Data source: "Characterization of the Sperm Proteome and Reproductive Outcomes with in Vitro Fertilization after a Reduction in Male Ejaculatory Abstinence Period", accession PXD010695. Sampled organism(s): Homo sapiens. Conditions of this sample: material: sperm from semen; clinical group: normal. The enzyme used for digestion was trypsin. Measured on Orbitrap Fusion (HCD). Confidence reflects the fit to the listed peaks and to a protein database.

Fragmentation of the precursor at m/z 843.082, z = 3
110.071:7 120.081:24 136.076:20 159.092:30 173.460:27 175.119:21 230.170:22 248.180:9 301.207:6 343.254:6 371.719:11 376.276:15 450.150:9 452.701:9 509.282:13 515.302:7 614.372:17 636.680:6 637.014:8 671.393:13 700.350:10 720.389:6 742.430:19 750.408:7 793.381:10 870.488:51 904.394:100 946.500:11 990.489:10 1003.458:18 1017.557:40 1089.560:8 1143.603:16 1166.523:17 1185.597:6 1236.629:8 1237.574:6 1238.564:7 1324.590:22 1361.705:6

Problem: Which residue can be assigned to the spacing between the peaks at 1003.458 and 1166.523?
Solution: The observed gap, 163.065, agrees with the residue mass of tyrosine (Y), 163.063.

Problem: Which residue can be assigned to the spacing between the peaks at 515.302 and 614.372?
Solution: The step is 99.070; valine (V) has residue mass 99.068 and matches it.

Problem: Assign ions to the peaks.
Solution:
175.119	y1 +R
904.394	y7
452.701	y7²⁺
1003.458	y8 +V
1166.523	y9 +Y
1237.574	y10 +A
1324.590	y11 +S
515.302	b3 +[+229.1629]-DGL
614.372	b4 +V
671.393	b5 +G
742.430	b6 +A
870.488	b7 +Q
1017.557	b8 +F
1361.705	b11 +WSA
120.081	Imm-F
136.076	Imm-Y
159.092	Imm-W
230.170	whole tag

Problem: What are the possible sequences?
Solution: [+229.1629]-DGLVGAQFWSAYVPC[+57.0215]QTQDR
Confidence in the match: confident

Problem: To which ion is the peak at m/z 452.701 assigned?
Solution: At m/z 452.701: y7²⁺, corresponding to the last 7 residues (PCQTQDR), charge 2+.

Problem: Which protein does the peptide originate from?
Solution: Dipeptidase 2 (DPEP2, Q9H4A9), residues 124 to 143.

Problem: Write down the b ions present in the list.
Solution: b3, b4, b5, b6, b7, b8 and b11.

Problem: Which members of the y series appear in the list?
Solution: y1, y7, y8, y9, y10 and y11.